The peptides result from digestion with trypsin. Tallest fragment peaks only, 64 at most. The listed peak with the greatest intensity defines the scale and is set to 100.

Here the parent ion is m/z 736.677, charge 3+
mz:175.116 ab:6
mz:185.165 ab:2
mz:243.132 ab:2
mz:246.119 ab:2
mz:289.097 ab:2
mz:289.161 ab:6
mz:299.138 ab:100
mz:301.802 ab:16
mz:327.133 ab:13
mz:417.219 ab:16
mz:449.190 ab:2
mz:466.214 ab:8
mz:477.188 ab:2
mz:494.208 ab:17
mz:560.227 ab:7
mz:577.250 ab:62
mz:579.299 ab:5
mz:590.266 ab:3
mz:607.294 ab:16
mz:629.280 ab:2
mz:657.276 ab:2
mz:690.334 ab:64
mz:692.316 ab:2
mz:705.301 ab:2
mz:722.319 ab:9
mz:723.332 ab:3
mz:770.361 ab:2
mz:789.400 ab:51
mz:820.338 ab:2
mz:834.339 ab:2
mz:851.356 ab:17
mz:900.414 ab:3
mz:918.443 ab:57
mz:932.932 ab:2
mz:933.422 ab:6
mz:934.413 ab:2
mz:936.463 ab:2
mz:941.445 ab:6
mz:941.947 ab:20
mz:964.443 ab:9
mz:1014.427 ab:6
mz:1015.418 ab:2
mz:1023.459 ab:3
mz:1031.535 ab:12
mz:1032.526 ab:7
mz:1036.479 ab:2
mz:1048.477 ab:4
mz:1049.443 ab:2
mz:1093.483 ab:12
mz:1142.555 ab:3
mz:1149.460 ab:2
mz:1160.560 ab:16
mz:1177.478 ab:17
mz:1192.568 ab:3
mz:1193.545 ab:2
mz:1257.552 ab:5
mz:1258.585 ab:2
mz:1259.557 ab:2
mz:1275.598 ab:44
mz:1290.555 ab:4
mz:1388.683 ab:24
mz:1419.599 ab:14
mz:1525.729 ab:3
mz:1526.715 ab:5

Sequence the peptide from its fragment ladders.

Neutral precursor mass: 2207.009 Da, from m/z 736.677 at charge 3+.

y ladder, starting at 19.018 for water plus a proton, read from the C-terminus:
y1 175.116: +156.098 = R
y2 289.161: +114.045 = N
y3 417.219: +128.058 = Q
y4 577.250: +160.031 = C(+57.02)
y5 690.334: +113.084 = L/I
y6 789.400: +99.066 = V
y7 918.443: +129.043 = E
y8 1031.535: +113.092 = L/I
y9 1160.560: +129.025 = E
y10 1275.598: +115.038 = D
y11 1388.683: +113.085 = L/I
y12 1525.729: +137.046 = H
Step from the last y ion to MH+: 682.29 = a stretch that the mass alone does not identify

Stepping through the b ions from the N-terminus, beginning from a proton (1.007):
b2 327.133: +326.126 = perhaps Y + Y
b? 820.338: +493.205 = a stretch that the mass alone does not identify
b? 933.422: +113.084 = L/I
b? 1177.478: +244.056 = a gap that could be D + E
b? 1290.555: +113.077 = L/I
b? 1419.599: +129.044 = E

Joining the ladders at b 327.133 and y 1525.729: 356.16 = a stretch that the mass alone does not identify

The steps fix [326.126 Da][356.16 Da]HLDELEVLC[Carbamidomethyl]QNR, where a mass stands for residues that they leave open. Leu and Ile weigh the same, so both are written L.

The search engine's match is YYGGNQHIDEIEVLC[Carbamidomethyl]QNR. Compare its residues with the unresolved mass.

326.126 Da is YY, whose residues add up to 326.127.
356.16 Da is GGNQ, whose residues add up to 356.144.
The peptide's calculated mass is 2207.007 Da.

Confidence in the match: confident
Assignments: 299.138 a2, 690.334 y5, 577.250 y4, 918.443 y7, 789.400 y6, 1275.598 y10, 1388.683 y11, 1177.478 b10, 417.219 y3, 1160.560 y9, 1419.599 b12, 327.133 b2, 1031.535 y8, 560.227 y4-NH3, 175.116 y1, 289.161 y2, 941.445 y16(2+), 933.422 b8, 1290.555 b11, 1142.555 y9-H2O, 1525.729 y12, 932.932 y16-NH3(2+), 1258.585 y10-NH3, 820.338 b7, 289.097 internal-C[Carbamidomethyl]Q, 243.132 internal-EI